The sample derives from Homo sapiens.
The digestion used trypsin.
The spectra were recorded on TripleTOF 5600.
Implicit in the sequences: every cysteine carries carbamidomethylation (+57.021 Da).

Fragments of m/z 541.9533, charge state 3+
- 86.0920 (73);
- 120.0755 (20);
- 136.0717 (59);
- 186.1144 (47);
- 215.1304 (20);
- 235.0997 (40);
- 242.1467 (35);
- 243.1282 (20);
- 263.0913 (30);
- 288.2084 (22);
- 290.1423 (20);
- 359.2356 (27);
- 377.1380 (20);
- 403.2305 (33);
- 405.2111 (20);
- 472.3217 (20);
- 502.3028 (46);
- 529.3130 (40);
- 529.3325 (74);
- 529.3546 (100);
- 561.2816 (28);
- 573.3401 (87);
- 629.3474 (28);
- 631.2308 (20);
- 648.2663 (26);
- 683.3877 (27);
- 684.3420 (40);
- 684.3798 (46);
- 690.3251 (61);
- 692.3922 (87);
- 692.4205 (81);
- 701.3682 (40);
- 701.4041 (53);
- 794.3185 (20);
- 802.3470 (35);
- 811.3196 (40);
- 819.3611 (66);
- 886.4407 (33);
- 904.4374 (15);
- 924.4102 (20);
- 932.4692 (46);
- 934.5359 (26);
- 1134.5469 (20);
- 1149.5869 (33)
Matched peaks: 288.21 y2, 359.24 y3, 405.21 int(YGLA), 472.32 y4, 529.35 y5, 561.28 b5, 690.33 b6, 692.42 y6, 819.36 b7, 932.47 b8, 934.54 y8, 1134.55 b10-H2O
Match: WGFGLEELYGLALR
Posterior probability: 0.99
Molecular formula: C78H114N18O20
Calculated mass: 1622.8457 Da
Explained intensity: 30%
Cleavages seen: 8 of 13
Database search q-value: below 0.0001
From protein: Golgi resident protein GCP60 (ACBD3, Q9H3P7)
Residues: 79-92
Species: Homo sapiens